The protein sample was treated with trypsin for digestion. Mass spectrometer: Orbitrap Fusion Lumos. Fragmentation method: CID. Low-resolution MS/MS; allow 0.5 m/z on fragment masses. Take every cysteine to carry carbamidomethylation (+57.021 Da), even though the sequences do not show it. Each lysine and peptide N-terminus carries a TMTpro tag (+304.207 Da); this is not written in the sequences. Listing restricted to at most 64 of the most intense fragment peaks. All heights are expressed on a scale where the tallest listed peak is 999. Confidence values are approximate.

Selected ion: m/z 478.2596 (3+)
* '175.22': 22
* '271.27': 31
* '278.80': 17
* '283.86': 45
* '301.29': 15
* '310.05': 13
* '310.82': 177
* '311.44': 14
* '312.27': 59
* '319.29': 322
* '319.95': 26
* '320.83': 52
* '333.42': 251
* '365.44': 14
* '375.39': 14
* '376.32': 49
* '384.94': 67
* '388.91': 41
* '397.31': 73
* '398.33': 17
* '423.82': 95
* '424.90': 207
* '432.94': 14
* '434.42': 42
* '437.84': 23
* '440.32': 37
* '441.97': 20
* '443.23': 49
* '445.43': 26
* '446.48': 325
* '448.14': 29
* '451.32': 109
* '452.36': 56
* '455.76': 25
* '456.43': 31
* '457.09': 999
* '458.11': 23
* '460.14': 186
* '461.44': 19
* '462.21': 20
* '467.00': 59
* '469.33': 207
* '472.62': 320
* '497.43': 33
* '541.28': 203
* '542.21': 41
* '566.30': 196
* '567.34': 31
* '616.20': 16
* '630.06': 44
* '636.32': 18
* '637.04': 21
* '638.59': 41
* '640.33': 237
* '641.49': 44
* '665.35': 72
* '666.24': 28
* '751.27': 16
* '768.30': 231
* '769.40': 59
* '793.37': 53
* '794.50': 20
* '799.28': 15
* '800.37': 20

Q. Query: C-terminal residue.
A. Arginine, R.

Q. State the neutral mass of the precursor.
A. 1431.757 Da = 3 × (m/z − 1.00728).

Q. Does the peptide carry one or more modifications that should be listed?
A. Yes. Modification(s): oxidation on M1.

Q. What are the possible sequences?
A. M[Oxidation]NVQVTQHR
P(correct): 0.99

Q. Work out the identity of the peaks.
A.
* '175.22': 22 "unassigned"
* '271.27': 31 "y4 2+"
* '278.80': 17 "unassigned"
* '283.86': 45 "unassigned"
* '301.29': 15 "unassigned"
* '310.05': 13 "unassigned"
* '310.82': 177 "unassigned"
* '311.44': 14 "unassigned"
* '312.27': 59 "unassigned"
* '319.29': 322 "unassigned"
* '319.95': 26 "unassigned"
* '320.83': 52 "y5 2+"
* '333.42': 251 "b3 2+"
* '365.44': 14 "unassigned"
* '375.39': 14 "unassigned"
* '376.32': 49 "unassigned"
* '384.94': 67 "unassigned"
* '388.91': 41 "unassigned"
* '397.31': 73 "b4 2+"
* '398.33': 17 "unassigned"
* '423.82': 95 "unassigned"
* '424.90': 207 "unassigned"
* '432.94': 14 "unassigned"
* '434.42': 42 "y7 2+"
* '437.84': 23 "unassigned"
* '440.32': 37 "y3"
* '441.97': 20 "unassigned"
* '443.23': 49 "unassigned"
* '445.43': 26 "unassigned"
* '446.48': 325 "b5 2+"
* '448.14': 29 "unassigned"
* '451.32': 109 "unassigned"
* '452.36': 56 "unassigned"
* '455.76': 25 "unassigned"
* '456.43': 31 "unassigned"
* '457.09': 999 "unassigned"
* '458.11': 23 "unassigned"
* '460.14': 186 "unassigned"
* '461.44': 19 "unassigned"
* '462.21': 20 "unassigned"
* '467.00': 59 "unassigned"
* '469.33': 207 "unassigned"
* '472.62': 320 "parent-H2O 3+"
* '497.43': 33 "unassigned"
* '541.28': 203 "y4"
* '542.21': 41 "y4 iso1"
* '566.30': 196 "b2"
* '567.34': 31 "b2 iso1"
* '616.20': 16 "unassigned"
* '630.06': 44 "unassigned"
* '636.32': 18 "unassigned"
* '637.04': 21 "unassigned"
* '638.59': 41 "unassigned"
* '640.33': 237 "y5"
* '641.49': 44 "y5 iso1"
* '665.35': 72 "b3"
* '666.24': 28 "b3 iso1"
* '751.27': 16 "unassigned"
* '768.30': 231 "y6"
* '769.40': 59 "y6 iso1"
* '793.37': 53 "b4"
* '794.50': 20 "b4 iso1"
* '799.28': 15 "unassigned"
* '800.37': 20 "unassigned"

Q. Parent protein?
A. Zinc finger protein 638 (ZNF638, Q14966), residues 69 to 77.